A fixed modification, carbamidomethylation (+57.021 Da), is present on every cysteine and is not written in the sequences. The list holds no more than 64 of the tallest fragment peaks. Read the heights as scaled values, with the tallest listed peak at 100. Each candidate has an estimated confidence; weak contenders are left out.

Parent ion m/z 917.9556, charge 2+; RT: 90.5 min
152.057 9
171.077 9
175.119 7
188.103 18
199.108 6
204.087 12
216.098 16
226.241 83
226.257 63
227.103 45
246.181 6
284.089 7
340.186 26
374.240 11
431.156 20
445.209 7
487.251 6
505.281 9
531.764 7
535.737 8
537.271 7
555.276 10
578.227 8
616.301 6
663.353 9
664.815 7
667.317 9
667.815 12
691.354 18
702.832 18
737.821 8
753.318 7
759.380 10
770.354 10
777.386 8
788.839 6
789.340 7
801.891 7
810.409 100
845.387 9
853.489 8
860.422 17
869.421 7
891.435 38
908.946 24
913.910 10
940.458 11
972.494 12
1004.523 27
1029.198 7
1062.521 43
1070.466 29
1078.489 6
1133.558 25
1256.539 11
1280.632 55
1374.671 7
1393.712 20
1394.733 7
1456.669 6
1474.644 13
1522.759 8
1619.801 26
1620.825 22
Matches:
1. NTPEIFELNNGTMQVK (confidence 0.99)
Formula: C79H127N21O27S | Cleavages seen: 12 of 15 | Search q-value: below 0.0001 | Precursor neutral mass: 1833.897 Da | Residues the ladder does not order: N1-T2, G11-T12, V15-K16
Fragment ions:
152.057 9 n/a
171.077 9 n/a
175.119 7 n/a
188.103 18 a(2)
199.108 6 n/a
204.087 12 n/a
216.098 16 b(2)
226.241 83 n/a
226.257 63 n/a
227.103 45 n/a
246.181 6 y(2)
284.089 7 n/a
340.186 26 int(PEI)
374.240 11 y(3)
431.156 20 n/a
445.209 7 n/a
487.251 6 n/a
505.281 9 y(4)
531.764 7 n/a
535.737 8 n/a
537.271 7 b(5)-H2O
555.276 10 b(5)
578.227 8 n/a
616.301 6 int(PEIFE)
663.353 9 y(6)
664.815 7 n/a
667.317 9 n/a
667.815 12 n/a
691.354 18 n/a
702.832 18 n/a
737.821 8 n/a
753.318 7 n/a
759.380 10 y(7)-H2O
770.354 10 n/a
777.386 8 y(7)
788.839 6 n/a
789.340 7 n/a
801.891 7 y(14)-NH3++
810.409 100 y(14)++
845.387 9 n/a
853.489 8 n/a
860.422 17 n/a
869.421 7 n/a
891.435 38 y(8)
908.946 24 prec-H2O++
913.910 10 n/a
940.458 11 n/a
972.494 12 n/a
1004.523 27 y(9)
1029.198 7 n/a
1062.521 43 n/a
1070.466 29 n/a
1078.489 6 n/a
1133.558 25 y(10)
1256.539 11 n/a
1280.632 55 y(11)
1374.671 7 n/a
1393.712 20 y(12)
1394.733 7 n/a
1456.669 6 n/a
1474.644 13 n/a
1522.759 8 y(13)
1619.801 26 y(14)
1620.825 22 n/a
Probably co-isolated: DKYANPEIM[+15.9949]IMENGYGEELGASDSVAVGTADHNR [z=4] - y(1) 175.119, y(7) 770.354, y(8) 869.421, y(9) 940.458, b(9) 1078.489, y(15) 1456.669

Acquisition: The specimen is from Arabidopsis thaliana. The study tracks how the Arabidopsis phosphoproteome responds to abscisic acid over time in shoots and roots. Two-week-old wild-type Col-0 seedlings were treated with 50 µM ABA for 0, 15, 30 and 90 min, with three independent biological replicates per condition. Conditions of this sample: strain: Col-0; genotype: wild type; material: root; treatment: abscisic acid (ABA); dose: 50 µM; time: 0 min; extract: phosphopeptide enrichment (HAMMOC). Proteins were digested with trypsin. Instrument = Q Exactive; fragmentation = HCD.